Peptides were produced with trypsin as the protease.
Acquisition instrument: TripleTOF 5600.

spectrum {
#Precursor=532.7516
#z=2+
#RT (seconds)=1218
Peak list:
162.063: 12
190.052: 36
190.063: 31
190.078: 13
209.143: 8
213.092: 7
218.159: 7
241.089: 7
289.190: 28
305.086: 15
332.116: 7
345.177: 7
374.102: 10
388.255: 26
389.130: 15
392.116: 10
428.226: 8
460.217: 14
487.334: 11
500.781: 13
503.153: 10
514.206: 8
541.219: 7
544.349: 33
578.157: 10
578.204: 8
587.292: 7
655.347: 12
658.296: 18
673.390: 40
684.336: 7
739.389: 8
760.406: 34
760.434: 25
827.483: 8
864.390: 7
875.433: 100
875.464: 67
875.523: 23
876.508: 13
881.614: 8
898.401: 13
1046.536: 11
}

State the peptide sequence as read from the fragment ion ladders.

Precursor neutral mass is 1063.489 Da (m/z 532.7516, charge state 2+).

y series, read from the C-terminus, beginning at water plus a proton (19.018):
y(n) 289.190: +270.172 = a gap (residues unknown)
y(n) 388.255: +99.065 = V
y(n) 487.334: +99.079 = V
y(n) 544.349: +57.015 = G
y(n) 673.390: +129.041 = E
y(n) 760.406: +87.016 = S
y(n) 875.433: +115.027 = D
Between the last y ion and the whole peptide (MH+): 189.06 = M(+15.99) with the terminal +42.01

b series read N-terminus first; origin at a proton (1.007):
b1 190.052: +189.045 = M(+15.99) with the terminal +42.01
b2 305.086: +115.034 = D
b3 392.116: +87.030 = S

Sequence with mass gaps: [Acetyl]-M[Oxidation]DSEGVV[gap 270.172].

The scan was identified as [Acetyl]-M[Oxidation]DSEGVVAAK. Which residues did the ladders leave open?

The gap of 270.172 is AAK, calculated 270.169.
The peptide's calculated mass is 1063.486 Da.

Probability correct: 0.99
Fragment annotation:
m/z 289.190: y3
m/z 388.255: y4
m/z 487.334: y5
m/z 544.349: y6
m/z 673.390: y7
m/z 760.406: y8
m/z 875.433: y9
m/z 190.052: b1
m/z 305.086: b2
m/z 392.116: b3
m/z 578.157: b5
m/z 374.102: b3-H2O
m/z 503.153: b4-H2O
m/z 162.063: a1
m/z 332.116: int(DSE)
m/z 389.130: int(DSEG)